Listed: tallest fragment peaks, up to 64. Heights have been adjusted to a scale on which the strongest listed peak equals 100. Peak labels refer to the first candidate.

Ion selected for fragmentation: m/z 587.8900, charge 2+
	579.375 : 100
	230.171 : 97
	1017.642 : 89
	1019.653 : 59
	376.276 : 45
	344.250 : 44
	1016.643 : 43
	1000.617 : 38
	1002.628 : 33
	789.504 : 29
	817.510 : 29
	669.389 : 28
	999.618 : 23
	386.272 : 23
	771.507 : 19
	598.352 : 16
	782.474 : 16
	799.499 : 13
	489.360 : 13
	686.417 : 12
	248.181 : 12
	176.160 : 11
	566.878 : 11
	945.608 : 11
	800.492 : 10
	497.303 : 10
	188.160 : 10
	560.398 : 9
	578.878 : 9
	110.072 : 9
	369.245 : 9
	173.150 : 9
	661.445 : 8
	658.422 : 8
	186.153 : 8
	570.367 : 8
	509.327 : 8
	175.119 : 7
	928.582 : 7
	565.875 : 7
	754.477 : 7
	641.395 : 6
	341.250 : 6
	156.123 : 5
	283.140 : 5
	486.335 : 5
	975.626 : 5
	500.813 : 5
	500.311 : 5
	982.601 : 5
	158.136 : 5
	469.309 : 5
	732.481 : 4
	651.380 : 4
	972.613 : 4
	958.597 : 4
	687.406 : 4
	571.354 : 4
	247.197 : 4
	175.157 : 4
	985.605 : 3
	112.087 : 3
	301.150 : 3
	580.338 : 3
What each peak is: {"376.276": "y1 +K[TMT6plex]", "489.360": "y2 +I", "560.398": "y3 +A", "661.445": "y4 +T", "732.481": "y5 +A", "789.504": "y6 +G", "386.272": "b1 +[TMT6plex]-R", "686.417": "b5", "799.499": "b6 +I", "497.303": "b3-NH3", "598.352": "b4-NH3", "669.389": "b5-NH3", "782.474": "b6-NH3", "486.335": "a3", "658.422": "a5", "771.507": "a6", "578.878": "p-H2O++", "579.375": "p-NH3++", "301.150": "int. GATA", "112.087": "Imm-R-NH3", "230.171": "whole tag"}
First choice: [TMT6plex]-RGATAIK[TMT6plex]
Reliability: firm
Calculated mass: 1173.7599 Da; Precursor mass error: +4.7 ppm; Cleavages seen: 6 of 6; Residues the ladder does not order: none

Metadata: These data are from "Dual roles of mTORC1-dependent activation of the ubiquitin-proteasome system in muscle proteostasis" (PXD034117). Origin (species): Mus musculus. Sample details: material: skeletal muscle. The proteins had been digested by trypsin. Mass spectrometer: Q Exactive HF.